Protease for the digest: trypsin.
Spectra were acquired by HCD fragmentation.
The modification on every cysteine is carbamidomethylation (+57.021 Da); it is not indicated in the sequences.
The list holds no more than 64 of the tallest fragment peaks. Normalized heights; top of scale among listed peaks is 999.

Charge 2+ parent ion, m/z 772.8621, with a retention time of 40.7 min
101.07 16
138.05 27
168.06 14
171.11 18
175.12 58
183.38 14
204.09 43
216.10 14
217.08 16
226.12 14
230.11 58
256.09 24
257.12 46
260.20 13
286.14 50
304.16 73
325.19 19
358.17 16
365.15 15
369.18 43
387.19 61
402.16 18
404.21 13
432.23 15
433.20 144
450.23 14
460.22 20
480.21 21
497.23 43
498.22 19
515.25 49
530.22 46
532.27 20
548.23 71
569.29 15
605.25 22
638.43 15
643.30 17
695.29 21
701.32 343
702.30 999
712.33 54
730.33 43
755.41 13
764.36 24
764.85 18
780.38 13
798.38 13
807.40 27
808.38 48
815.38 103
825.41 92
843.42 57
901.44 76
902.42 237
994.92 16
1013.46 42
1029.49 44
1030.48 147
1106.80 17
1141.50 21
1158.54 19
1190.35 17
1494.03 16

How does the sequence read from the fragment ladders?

The precursor sits at m/z 772.8621 with charge 2+, so the neutral mass is 1543.710 Da.

Beginning at water plus a proton (19.018), read the y ions from the C-terminus:
y1 175.12: +156.10 = R
y2 304.16: +129.04 = E
y3 433.20: +129.04 = E
y4 548.23: +115.03 = possibly D
y5 605.25: +57.02 = G
y6 702.30: +97.05 = P
y7 815.38: +113.08 = L/I
y8 902.42: +87.04 = S
y9 1030.48: +128.06 = Q
y10 1158.54: +128.06 = Q
Taking the last y ion from MH+ leaves 386.18 = a gap (residues unknown)

b ladder, read from the N-terminal end, beginning with a proton (1.007):
b2 171.11: +170.10 = a gap, perhaps A + V, or G + L/I
b3 286.14: +115.03 = D
b4 387.19: +101.05 = T
b5 515.25: +128.06 = Q
b6 643.30: +128.05 = Q
b7 730.33: +87.03 = S
b8 843.42: +113.09 = L/I

Together the steps give <170.10>DTQQSLPG<115.03>EER, with each open stretch written as its mass. Leu and Ile weigh the same, so both are written L.

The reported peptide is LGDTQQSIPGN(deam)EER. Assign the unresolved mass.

170.10: LG, 170.106 by calculation
115.03: N(deam), 115.027 by calculation
The whole peptide comes to 1543.711 Da, against 1543.710 measured.

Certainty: near certain
Peak identities: y6 at 702.30 | y8 at 902.42 | y9 at 1030.48 | y3 at 433.20 | y7 at 815.38 | b8-H2O at 825.41 | y2 at 304.16 | y4 at 548.23 | b4 at 387.19 | y1 at 175.12 | internal TQ at 230.11 | b8 at 843.42 | b7-H2O at 712.33 | b3 at 286.14 | b5 at 515.25 | y4-H2O at 530.22 | internal QQ at 257.12 | b5-H2O at 497.23 | b7 at 730.33 | b4-H2O at 369.18 | y9-NH3 at 1013.46 | y5 at 605.25 | y10-NH3 at 1141.50 | b5-NH3 at 498.22 | y10 at 1158.54 | internal GDTQ at 402.16 | b2 at 171.11 | b6 at 643.30 | internal TQQ at 358.17 | internal DT at 217.08 | imm. Q at 101.07 | internal QS at 216.10